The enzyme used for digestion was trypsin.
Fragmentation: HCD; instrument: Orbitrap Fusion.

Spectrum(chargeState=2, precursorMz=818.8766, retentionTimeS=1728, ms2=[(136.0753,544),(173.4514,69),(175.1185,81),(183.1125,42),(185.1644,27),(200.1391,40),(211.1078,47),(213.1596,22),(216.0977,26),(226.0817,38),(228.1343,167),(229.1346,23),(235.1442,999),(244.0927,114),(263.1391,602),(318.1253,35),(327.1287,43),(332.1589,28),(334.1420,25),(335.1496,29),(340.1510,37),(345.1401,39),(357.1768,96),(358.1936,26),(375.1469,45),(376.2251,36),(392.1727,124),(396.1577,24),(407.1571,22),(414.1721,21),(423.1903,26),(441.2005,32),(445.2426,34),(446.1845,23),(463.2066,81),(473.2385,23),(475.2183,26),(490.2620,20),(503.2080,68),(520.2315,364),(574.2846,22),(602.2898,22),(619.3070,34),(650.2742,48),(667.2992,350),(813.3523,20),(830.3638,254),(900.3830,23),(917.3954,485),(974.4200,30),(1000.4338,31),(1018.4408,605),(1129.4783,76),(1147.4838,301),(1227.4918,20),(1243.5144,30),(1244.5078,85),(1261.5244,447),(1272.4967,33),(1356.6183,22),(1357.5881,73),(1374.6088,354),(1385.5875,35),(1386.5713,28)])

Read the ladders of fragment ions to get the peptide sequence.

With m/z 818.8766 and charge 2+, the precursor has a neutral mass of 1635.739 Da.

Stepping through the y ions from the C-terminus, beginning from water plus a proton (19.018):
y1 175.1185: +156.1007 = R
y2 335.1496: +160.0311 = C(+57.02)
y3 392.1727: +57.0231 = G
y4 463.2066: +71.0339 = A
y5 520.2315: +57.0249 = G
y6 667.2992: +147.0677 = F
y7 830.3638: +163.0646 = Y
y8 917.3954: +87.0316 = S
y9 1018.4408: +101.0454 = T
y10 1147.4838: +129.0430 = E
y11 1261.5244: +114.0406 = N
y12 1374.6088: +113.0844 = L/I
From the final y ion to the full peptide (MH+): 262.14 = a gap consistent with V + Y

Series: b; read from: N-terminus; start: a proton (1.007):
b2 263.1391: +262.1318 = a gap consistent with V + Y
b3 376.2251: +113.0860 = L/I
b4 490.2620: +114.0369 = N
b5 619.3070: +129.0450 = E

What the steps support is <262.1318>LNETSYFGAGC(cam)R; they leave the rest open. Leu and Ile weigh the same, so both are written L.

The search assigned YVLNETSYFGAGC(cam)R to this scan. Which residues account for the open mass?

YV accounts for the 262.1318 gap (calc. 262.132).
The peptide's calculated mass is 1635.735 Da.

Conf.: 0.99
Peak annotations: 175.12 is y1 | 335.15 is y2 | 392.17 is y3 | 463.21 is y4 | 520.23 is y5 | 667.30 is y6 | 830.36 is y7 | 917.40 is y8 | 1018.44 is y9 | 1147.48 is y10 | 1261.52 is y11 | 1374.61 is y12 | 263.14 is b2 | 376.23 is b3 | 490.26 is b4 | 619.31 is b5 | 318.13 is y2-NH3 | 375.15 is y3-NH3 | 446.18 is y4-NH3 | 503.21 is y5-NH3 | 650.27 is y6-NH3 | 1000.43 is y9-H2O | 1129.48 is y10-H2O | 1243.51 is y11-H2O | 1244.51 is y11-NH3 | 1356.62 is y12-H2O | 1357.59 is y12-NH3 | 473.24 is b4-NH3 | 602.29 is b5-NH3 | 235.14 is a2 | 185.16 is int(VL-CO) | 200.14 is int(LN-CO) | 213.16 is int(VL) | 216.10 is int(NE-CO) | 226.08 is int(NE-H2O) | 228.13 is int(LN) | 244.09 is int(NE) | 327.13 is int(NET-H2O) | 345.14 is int(NET) | 357.18 is int(LNE) | 136.08 is Imm-Y